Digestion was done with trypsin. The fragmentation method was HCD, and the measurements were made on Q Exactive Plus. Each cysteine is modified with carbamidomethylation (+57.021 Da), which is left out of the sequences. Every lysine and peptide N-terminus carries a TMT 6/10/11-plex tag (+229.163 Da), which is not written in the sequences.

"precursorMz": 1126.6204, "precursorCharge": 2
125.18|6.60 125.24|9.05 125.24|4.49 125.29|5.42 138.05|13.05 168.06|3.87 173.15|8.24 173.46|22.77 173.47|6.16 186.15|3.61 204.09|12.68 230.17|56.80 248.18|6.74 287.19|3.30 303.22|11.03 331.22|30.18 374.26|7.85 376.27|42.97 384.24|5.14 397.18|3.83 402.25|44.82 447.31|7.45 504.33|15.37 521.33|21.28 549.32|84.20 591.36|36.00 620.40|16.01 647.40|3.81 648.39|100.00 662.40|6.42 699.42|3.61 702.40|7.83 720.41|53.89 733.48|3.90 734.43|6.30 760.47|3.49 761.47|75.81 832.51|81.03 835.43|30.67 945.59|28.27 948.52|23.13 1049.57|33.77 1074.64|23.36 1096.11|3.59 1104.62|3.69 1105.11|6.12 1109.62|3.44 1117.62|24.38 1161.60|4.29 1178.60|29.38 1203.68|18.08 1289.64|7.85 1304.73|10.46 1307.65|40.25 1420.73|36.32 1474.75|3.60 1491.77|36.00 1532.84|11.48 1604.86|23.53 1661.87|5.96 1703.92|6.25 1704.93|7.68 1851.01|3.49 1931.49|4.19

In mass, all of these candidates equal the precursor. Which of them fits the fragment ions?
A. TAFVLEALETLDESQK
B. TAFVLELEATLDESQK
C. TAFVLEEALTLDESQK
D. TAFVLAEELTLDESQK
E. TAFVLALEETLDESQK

Answer: E
The counts of b and y ions that match are 22 for A, 20 for B, 20 for C, 22 for D and 25 for E.

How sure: 99%
Peak labels: 230.17 [cleaved tag], 303.22 [a1], 331.22 [b1], 374.26 [a2], 376.27 [y1], 384.24 [b2-H2O], 402.25 [b2], 504.33 [y2], 521.33 [a3], 549.32 [b3], 591.36 [y3], 620.40 [a4], 648.39 [b4], 702.40 [y4-H2O], 720.41 [y4], 733.48 [a5], 761.47 [b5], 832.51 [b6], 835.43 [y5], 945.59 [b7], 948.52 [y6], 1049.57 [y7], 1074.64 [b8], 1117.62 [prec-H2O²⁺], 1178.60 [y8], 1203.68 [b9], 1289.64 [y9-H2O], 1304.73 [b10], 1307.65 [y9], 1420.73 [y10], 1474.75 [y11-NH3], 1491.77 [y11], 1532.84 [b12], 1604.86 [y12], 1661.87 [b13], 1703.92 [y13], 1704.93 [y13+i]